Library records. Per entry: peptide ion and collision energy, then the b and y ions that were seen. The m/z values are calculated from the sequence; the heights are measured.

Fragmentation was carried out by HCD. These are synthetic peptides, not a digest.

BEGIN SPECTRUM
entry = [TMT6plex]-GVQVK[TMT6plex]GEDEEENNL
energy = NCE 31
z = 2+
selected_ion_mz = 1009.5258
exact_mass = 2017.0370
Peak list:
246.145,3 <y(2)>
287.192,6 <b(1)>
360.188,2 <y(3)>
386.260,12 <b(2)>
489.230,1 <y(4)>
514.319,15 <b(3)>
578.858,18 <b(7)++>
613.387,10 <b(4)>
636.372,100 <b(8)++>
700.893,24 <b(9)++>
747.316,1 <y(6)>
765.414,34 <b(10)++>
829.935,51 <b(11)++>
886.957,59 <b(12)++>
943.978,76 <b(13)++>
970.645,9 <b(5)>
1027.666,2 <b(6)>
1048.406,2 <y(9)>
1156.709,3 <b(7)>
1271.736,7 <b(8)>
1400.779,2 <b(9)>
1405.664,7 <y(10)>
1504.733,3 <y(11)>
1529.821,2 <b(10)>
1658.864,2 <b(11)>
END SPECTRUM

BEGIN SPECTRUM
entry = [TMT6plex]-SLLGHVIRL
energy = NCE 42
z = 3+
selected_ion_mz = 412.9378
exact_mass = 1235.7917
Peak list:
132.102,4 <y(1)>
288.203,42 <y(2)>
317.202,100 <b(1)>
319.211,10 <y(5)++>
401.287,31 <y(3)>
430.286,90 <b(2)>
500.355,46 <y(4)>
543.370,35 <b(3)>
600.392,46 <b(4)>
637.414,6 <y(5)>
694.436,13 <y(6)>
807.520,2 <y(7)>
END SPECTRUM